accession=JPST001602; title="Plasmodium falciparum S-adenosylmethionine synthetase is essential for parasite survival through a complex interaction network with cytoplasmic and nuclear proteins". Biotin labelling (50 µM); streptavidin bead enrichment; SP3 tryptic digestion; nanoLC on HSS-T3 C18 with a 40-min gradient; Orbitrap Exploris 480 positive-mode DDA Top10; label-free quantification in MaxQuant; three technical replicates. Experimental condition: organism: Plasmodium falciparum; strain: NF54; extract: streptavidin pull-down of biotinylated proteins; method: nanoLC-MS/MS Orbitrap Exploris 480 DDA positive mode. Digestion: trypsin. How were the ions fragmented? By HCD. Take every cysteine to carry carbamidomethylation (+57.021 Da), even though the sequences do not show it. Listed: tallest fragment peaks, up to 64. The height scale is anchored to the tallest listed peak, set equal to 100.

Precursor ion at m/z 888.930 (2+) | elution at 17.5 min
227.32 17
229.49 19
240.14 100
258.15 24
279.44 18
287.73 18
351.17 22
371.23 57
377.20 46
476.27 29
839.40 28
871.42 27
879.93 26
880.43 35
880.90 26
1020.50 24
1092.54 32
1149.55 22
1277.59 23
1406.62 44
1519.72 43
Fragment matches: 377.20 (y3), 476.27 (y4), 1020.50 (y9), 1277.59 (y11), 1519.72 (y13), 258.15 (b2), 371.23 (b3), 240.14 (b2-18), 879.93 (precursor-18^2), 880.43 (precursor-17^2)
Match: EKIEQEESNVDVTEK
Confidence: 90%
Elemental formula: C73H121N19O32 | Theoretical neutral mass: 1775.8425 Da | Measured neutral mass: 1775.845 Da | Order not fixed by the main ion series: E1-K2, Q5-E6, E7-D11, T13-K15